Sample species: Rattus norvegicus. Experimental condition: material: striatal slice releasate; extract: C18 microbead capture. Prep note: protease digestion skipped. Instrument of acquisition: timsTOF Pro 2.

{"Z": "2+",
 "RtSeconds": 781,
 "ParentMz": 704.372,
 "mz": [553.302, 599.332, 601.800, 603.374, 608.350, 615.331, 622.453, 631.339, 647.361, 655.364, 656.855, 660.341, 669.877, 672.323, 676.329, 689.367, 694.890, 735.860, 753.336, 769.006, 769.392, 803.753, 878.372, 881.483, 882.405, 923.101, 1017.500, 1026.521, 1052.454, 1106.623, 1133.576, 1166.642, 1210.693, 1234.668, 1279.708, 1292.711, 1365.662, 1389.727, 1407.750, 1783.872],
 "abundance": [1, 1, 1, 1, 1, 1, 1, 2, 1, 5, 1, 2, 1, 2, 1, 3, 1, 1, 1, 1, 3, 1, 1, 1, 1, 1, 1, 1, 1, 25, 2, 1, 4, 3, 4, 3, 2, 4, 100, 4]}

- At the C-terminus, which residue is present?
  K, lysine.

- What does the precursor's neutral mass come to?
  Mass (neutral) 1406.729 Da, computed as (m/z − 1.00728) × 2.

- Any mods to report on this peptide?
  No, none.

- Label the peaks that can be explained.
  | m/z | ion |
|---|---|
| 631.339 | y6 |
| 881.483 | y8 |
| 1106.623 | y10 |
| 603.374 | y11 2+ |
| 1292.711 | y12 |
| 1133.576 | b10 |
| 1407.750 | precursor |

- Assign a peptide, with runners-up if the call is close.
    DSVPKLHDQLAGK	secure, 99%

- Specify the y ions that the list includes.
  y6, y8, y10, y11 and y12.

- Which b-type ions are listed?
  b10.

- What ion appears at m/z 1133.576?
  That's b10 at m/z 1133.576, in other words the first 10 residues (DSVPKLHDQL), charge 1+.